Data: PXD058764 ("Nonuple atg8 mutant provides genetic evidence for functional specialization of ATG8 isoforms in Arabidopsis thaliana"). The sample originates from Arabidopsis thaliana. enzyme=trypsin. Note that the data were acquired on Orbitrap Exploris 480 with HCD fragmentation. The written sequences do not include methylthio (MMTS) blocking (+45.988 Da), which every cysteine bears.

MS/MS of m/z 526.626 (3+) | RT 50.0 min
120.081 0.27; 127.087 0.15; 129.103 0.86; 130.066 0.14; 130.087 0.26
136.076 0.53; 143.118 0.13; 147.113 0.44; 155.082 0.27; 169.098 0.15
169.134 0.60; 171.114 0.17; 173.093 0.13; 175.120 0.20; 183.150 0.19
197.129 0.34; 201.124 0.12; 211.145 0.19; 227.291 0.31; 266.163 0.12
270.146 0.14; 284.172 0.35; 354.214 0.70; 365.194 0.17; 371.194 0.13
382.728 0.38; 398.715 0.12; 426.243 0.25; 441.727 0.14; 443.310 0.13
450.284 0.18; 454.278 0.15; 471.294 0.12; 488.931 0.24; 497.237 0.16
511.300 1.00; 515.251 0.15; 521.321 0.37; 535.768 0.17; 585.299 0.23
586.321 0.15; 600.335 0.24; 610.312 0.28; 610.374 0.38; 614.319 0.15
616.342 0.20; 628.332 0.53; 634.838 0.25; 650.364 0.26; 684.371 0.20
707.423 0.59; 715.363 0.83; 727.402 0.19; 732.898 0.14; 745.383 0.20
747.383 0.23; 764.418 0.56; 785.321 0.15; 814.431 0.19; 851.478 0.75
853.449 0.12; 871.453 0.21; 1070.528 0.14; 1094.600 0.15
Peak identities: 147.113 y1, 284.172 y2, 454.278 y4, 511.300 y5, 610.374 y6, 707.423 y7, 354.214 y7++, 382.728 y8++, 851.478 y9, 426.243 y9++, 1094.600 y12, 684.371 y15++, 732.898 y16++, 488.931 y16+++, 211.145 b2, 628.332 b7, 727.402 b8, 814.431 b9, 871.453 b10, 129.103 y1-H2O, 130.087 y1-NH3, 266.163 y2-H2O, 853.449 b10-H2O, 183.150 a2, 600.335 a7, 127.087 int. GP-CO, 143.118 int. GL-CO, 155.082 int. GP, 169.134 int. PV-CO, 171.114 int. GL, 173.093 int. TA, 197.129 int. PV, 270.146 int. PTA, 365.194 int. GGLH, 371.194 int. PTAT, 515.251 int. PTATSG
Leading candidate: IPTATSGVSGPVGGLHK (99%)
Bond coverage: 12 of 16
From protein: Trihelix transcription factor ASIL2 (ASIL2, Q9LJG8)
Organism: Arabidopsis thaliana
Observed mass: 1576.856 Da
Stretches of unproven order: T3-T5, S6-G7, G14-L15